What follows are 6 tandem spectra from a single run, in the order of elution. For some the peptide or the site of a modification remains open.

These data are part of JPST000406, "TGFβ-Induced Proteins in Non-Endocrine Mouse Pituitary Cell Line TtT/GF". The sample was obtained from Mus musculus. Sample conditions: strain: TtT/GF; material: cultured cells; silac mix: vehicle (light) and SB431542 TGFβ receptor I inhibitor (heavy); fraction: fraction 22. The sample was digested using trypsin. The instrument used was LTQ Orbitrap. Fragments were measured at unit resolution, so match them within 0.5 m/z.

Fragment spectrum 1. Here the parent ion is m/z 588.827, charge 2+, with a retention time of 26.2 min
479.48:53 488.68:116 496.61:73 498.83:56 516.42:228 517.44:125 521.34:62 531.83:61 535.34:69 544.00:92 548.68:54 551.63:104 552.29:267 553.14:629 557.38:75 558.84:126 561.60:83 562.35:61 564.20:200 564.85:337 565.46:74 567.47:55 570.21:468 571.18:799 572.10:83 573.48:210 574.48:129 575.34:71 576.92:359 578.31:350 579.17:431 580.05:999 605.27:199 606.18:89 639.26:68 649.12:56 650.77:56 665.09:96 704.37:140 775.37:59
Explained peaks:
605.27	y(5)
704.37	y(6) +V
775.37	y(7) +A
488.68	y(9)++ +SN
580.05	prec-H2O++
606.18	y(5) isotope
Sequences that fit:
1. LSSNAVSHVTR[+6.0201] | 60%
2. another sequence or form | 40%

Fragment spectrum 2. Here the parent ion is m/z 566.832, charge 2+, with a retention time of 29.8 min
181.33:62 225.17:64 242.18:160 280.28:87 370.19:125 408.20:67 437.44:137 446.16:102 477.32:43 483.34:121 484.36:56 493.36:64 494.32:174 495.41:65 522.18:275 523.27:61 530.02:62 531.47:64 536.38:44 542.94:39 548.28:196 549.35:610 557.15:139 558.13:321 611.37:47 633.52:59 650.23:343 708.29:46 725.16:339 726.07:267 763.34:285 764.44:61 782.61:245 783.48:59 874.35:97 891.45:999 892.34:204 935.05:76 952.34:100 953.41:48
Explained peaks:
181.33	y(1) +R[+6.0201]
280.28	y(2) +V
408.20	y(3) +Q
522.18	y(4) +N
650.23	y(5) +Q
763.34	y(6) +L
891.45	y(7) +Q
446.16	y(7)++
242.18	b(2) +LQ
370.19	b(3) +Q
483.34	b(4) +L
611.37	b(5) +Q
725.16	b(6) +N
952.34	b(8) +QV
874.35	y(7)-NH3
225.17	b(2)-NH3
708.29	b(6)-NH3
558.13	prec-H2O++
523.27	y(4) isotope
764.44	y(6) isotope
892.34	y(7) isotope
953.41	b(8) isotope
Sequences that fit:
1. LQQLQNQVR[+6.0201] | 99%

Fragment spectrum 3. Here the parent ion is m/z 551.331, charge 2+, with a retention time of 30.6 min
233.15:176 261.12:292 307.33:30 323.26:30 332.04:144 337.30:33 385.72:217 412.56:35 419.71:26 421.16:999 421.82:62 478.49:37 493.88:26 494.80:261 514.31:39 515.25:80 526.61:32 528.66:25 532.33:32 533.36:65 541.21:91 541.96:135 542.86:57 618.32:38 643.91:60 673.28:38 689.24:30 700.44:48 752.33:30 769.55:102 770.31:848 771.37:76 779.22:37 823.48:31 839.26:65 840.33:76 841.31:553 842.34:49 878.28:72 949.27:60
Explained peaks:
323.26	y(3) +VAK[+6.0201]
673.28	y(6) +NHV
770.31	y(7) +P
385.72	y(7)++
841.31	y(8) +A
421.16	y(8)++
494.80	y(9)++ +F
261.12	b(2) +IF
332.04	b(3) +A
779.22	b(7)
878.28	b(8) +V
949.27	b(9) +A
541.21	y(5)-H2O
233.15	a(2)
541.96	prec-H2O++
771.37	y(7) isotope
842.34	y(8) isotope
Sequences that fit:
1. IFAPNHVVAK[+6.0201] | 99%

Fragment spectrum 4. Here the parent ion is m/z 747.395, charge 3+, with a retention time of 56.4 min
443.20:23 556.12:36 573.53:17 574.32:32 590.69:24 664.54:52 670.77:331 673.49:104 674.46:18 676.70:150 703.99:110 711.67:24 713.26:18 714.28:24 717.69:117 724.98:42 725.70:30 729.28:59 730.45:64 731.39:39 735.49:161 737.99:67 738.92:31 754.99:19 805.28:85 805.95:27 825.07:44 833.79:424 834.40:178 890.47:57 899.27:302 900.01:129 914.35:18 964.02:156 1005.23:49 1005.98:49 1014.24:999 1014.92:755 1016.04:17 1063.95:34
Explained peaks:
673.49	y(13)++
805.28	y(15)++ +TY
833.79	y(16)++ +G
899.27	y(17)++ +M
964.02	y(18)++ +E
1014.24	y(19)++ +T
676.70	y(19)+++
1063.95	y(20)++ +V
443.20	b(4)
574.32	b(5) +M
825.07	y(16)-H2O++
890.47	y(17)-H2O++
714.28	b(7)-H2O
724.98	b(14)-H2O++
Sequences that fit:
1. LVTEMGTYATQSALSSSR[+6.0201]PTK[+6.0201] | 90%

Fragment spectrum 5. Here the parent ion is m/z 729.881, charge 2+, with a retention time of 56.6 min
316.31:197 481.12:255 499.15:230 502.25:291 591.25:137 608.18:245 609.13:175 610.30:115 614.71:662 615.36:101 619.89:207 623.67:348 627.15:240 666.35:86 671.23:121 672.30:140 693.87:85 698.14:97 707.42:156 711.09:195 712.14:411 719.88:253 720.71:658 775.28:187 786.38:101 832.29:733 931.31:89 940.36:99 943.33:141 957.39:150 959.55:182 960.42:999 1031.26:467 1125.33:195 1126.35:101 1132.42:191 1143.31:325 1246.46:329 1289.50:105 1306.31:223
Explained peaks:
316.31	y(2) +YK[+6.0201]
502.25	y(3) +W
615.36	y(4) +L
775.28	y(5) +C[+57.0215]
832.29	y(6) +G
960.42	y(7) +Q
1031.26	y(8) +A
1132.42	y(9) +T
1246.46	y(10) +N
623.67	y(10)++
499.15	b(5)
627.15	b(6) +Q
957.39	b(9) +GC[+57.0215]L
1143.31	b(10) +W
1306.31	b(11) +Y
943.33	y(7)-NH3
481.12	b(5)-H2O
666.35	b(7)-H2O
940.36	b(9)-NH3
1125.33	b(10)-H2O
1289.50	b(11)-NH3
720.71	prec-H2O++
1126.35	b(10)-H2O isotope
Sequences that fit:
1. IVNTAQGC[+57.0215]LWYK[+6.0201] | 99%

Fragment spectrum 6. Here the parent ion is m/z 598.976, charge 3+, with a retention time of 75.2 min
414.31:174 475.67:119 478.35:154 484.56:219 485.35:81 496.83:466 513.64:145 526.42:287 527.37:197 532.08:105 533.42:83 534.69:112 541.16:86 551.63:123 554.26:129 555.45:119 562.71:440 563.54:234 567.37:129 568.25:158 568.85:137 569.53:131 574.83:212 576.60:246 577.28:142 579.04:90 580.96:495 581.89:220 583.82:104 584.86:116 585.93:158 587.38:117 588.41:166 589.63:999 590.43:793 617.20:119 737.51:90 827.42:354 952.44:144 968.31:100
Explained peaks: none
Sequences that fit: not identified